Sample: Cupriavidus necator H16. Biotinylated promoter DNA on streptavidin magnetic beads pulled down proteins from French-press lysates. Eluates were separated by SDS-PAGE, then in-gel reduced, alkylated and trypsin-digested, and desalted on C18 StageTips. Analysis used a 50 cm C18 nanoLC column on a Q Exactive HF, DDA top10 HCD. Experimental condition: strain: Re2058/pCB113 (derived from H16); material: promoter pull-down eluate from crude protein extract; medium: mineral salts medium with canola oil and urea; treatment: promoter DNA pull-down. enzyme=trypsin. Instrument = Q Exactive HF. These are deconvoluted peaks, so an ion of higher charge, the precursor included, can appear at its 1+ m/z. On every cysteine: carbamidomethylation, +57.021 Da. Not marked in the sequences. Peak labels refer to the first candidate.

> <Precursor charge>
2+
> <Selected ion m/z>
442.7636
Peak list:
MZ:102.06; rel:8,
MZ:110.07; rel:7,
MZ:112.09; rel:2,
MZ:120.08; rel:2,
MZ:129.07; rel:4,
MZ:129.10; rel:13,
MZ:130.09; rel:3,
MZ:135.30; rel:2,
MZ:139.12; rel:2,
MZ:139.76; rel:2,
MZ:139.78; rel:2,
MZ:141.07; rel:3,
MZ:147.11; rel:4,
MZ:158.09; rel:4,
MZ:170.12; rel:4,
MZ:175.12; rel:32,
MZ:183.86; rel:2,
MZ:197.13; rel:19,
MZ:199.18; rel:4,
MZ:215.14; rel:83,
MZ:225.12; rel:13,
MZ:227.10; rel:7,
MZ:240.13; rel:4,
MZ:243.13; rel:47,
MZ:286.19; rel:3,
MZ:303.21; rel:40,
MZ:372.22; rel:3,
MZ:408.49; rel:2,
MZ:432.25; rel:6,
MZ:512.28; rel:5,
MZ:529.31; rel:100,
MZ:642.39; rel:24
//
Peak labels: 175.12 is y1 +R, 303.21 is y2 +K, 432.25 is y3 +E, 529.31 is y4 +P, 642.39 is y5 +L, 243.13 is b2 +EI, 158.09 is y1-17, 286.19 is y2-17, 512.28 is y4-17, 225.12 is b2-18, 102.06 is a1, 215.14 is a2, 227.10 is internal-PE, 112.09 is immonium R-17
Best hit: EILPEKR, secure
Elemental formula: C39H69N11O12 | Monoisotopic mass: 883.5127 Da | Error: -0.1 ppm | From protein: Transposase (CNECB9_4850012, A0A1K0IME4) | Protein positions: 266-272 | Measured neutral mass: 883.513 Da